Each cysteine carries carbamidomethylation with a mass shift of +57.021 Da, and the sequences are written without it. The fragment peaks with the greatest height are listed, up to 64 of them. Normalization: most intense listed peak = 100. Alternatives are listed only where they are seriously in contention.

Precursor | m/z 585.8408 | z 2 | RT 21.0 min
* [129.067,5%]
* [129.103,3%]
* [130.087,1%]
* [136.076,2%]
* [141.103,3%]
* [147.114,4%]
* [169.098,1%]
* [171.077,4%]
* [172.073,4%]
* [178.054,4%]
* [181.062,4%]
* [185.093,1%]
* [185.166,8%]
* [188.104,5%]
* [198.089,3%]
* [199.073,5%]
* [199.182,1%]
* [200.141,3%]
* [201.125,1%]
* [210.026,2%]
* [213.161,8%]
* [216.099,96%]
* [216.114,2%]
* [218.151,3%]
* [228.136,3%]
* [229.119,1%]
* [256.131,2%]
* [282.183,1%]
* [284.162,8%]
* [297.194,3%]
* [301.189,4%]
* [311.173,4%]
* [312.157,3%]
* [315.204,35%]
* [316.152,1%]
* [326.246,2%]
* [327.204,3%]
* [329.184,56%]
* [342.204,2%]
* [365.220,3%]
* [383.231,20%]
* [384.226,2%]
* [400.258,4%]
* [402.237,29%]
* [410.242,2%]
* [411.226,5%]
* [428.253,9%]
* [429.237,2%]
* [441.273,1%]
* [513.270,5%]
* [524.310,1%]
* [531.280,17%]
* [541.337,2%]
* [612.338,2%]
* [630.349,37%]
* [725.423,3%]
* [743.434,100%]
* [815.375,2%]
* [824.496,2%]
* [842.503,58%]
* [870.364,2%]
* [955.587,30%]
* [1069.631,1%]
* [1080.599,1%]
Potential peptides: {"TNLVIVESPAK": "99%"}
Calculated monoisotopic mass: 1169.6656 Da
Mass error: +1.2 ppm
Explained intensity: 90%
Cleavages seen: 10 of 10
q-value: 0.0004
Protein: DNA topoisomerase 1 (topA, Q1PYZ6)
Location: 6-16
Organism: Kuenenia stuttgartiensis
Marked peaks: 743.434 = y(7) | 216.099 = b(2) | 842.503 = y(8) | 329.184 = b(3) | 630.349 = y(6) | 315.204 = y(3) | 955.587 = y(9) | 402.237 = y(4) | 531.280 = y(5) | 428.253 = b(4) | 213.161 = internal-LV | 185.166 = internal-LV-CO | 411.226 = b(4)-NH3 | 513.270 = y(5)-H2O | 188.104 = a(2) | 199.073 = b(2)-NH3 | 147.114 = y(1) | 400.258 = a(4) | 311.173 = b(3)-H2O | 301.189 = a(3) | 200.141 = y(2)-H2O | 312.157 = b(3)-NH3 | 129.103 = y(1)-H2O | 725.423 = y(7)-H2O | 198.089 = b(2)-H2O | 141.103 = internal-PA-CO | 297.194 = y(3)-H2O | 228.136 = internal-NL | 327.204 = internal-NLV | 218.151 = y(2) | 429.237 = internal-IVES | 342.204 = internal-IVE | 824.496 = y(8)-H2O | 384.226 = y(4)-H2O | 410.242 = b(4)-H2O | 326.246 = internal-LVI | 612.338 = y(6)-H2O | 256.131 = internal-SPA | 541.337 = b(5) | 169.098 = internal-PA | 524.310 = b(5)-NH3 | 316.152 = internal-VES | 229.119 = internal-VE | 185.093 = internal-SP | 130.087 = y(1)-NH3 | 1069.631 = y(10) | 201.125 = y(2)-NH3 | 441.273 = internal-VIVE

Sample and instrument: The sample originates from Candidatus Kuenenia stuttgartensis. Conditions of this sample: run type: fraction series; strain: CSTR1; material: cell extract; extract: size exclusion fraction F4 (0.5 mL); fraction: F4. Cleavage enzyme: trypsin. Fragment spectra were generated by HCD and measured on Orbitrap Fusion.